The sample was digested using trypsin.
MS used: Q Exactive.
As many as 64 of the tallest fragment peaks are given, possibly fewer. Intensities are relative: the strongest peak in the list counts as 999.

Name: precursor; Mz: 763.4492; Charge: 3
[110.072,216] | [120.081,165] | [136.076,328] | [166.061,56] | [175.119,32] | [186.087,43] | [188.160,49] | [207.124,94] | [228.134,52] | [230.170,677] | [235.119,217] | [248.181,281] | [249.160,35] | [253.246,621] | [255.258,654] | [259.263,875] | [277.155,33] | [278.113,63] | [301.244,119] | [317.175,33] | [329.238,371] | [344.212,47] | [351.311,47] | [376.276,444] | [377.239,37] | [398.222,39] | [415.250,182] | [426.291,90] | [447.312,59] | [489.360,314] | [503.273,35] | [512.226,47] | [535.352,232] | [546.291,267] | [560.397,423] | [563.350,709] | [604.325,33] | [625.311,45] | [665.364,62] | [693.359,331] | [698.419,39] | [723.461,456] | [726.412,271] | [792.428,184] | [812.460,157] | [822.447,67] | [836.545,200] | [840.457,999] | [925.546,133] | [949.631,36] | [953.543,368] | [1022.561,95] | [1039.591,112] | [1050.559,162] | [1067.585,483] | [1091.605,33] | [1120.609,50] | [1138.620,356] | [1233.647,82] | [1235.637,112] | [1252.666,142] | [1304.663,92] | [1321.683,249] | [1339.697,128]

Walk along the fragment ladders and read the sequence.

The neutral mass calculated from the precursor m/z 763.4492 and charge 3+ is 2287.326 Da.

y series read C-terminus first; origin at water plus a proton (19.018):
y1 376.276: +357.258 = K(+229.16)
y2 489.360: +113.084 = L/I
y3 560.397: +71.037 = A
y4 723.461: +163.064 = Y
y5 836.545: +113.084 = L/I
y6 949.631: +113.086 = L/I
Last y ion to MH+: 1338.70 = unidentified residues

The b ions, taken from the N-terminus, build up from a proton (1.007):
b1 329.238: +328.231 = V with the terminal +229.16
b2 426.291: +97.053 = P
b3 563.350: +137.059 = H
b4 726.412: +163.062 = Y
b5 840.457: +114.045 = N
b6 953.543: +113.086 = L/I
b7 1067.585: +114.042 = N
b8 1138.620: +71.035 = A
b9 1252.666: +114.046 = N
b10 1339.697: +87.031 = S

It matches [+229.1629]-VPHYNLNANSIIYALK[+229.1629], which is 2287.309 Da by calculation. The steps do not tell L from I, so the letters chosen there are not shown by the ladders.

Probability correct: 99%
Assignments: 110.072 immonium H, 136.076 immonium Y, 186.087 NA internal, 207.124 PH-CO internal, 228.134 NL internal, 230.170 whole tag, 235.119 PH internal, 249.160 IY-CO internal, 277.155 IY internal, 278.113 YN internal, 301.244 a1, 329.238 b1, 376.276 y1, 426.291 b2, 489.360 y2, 512.226 PHYN internal, 535.352 a3, 560.397 y3, 563.350 b3, 625.311 PHYNL internal, 698.419 a4, 723.461 y4, 726.412 b4, 812.460 a5, 822.447 b5-H2O, 836.545 y5, 840.457 b5, 925.546 a6, 949.631 y6, 953.543 b6, 1039.591 a7, 1050.559 b7-NH3, 1067.585 b7, 1120.609 b8-H2O, 1138.620 b8, 1235.637 b9-NH3, 1252.666 b9, 1321.683 b10-H2O, 1339.697 b10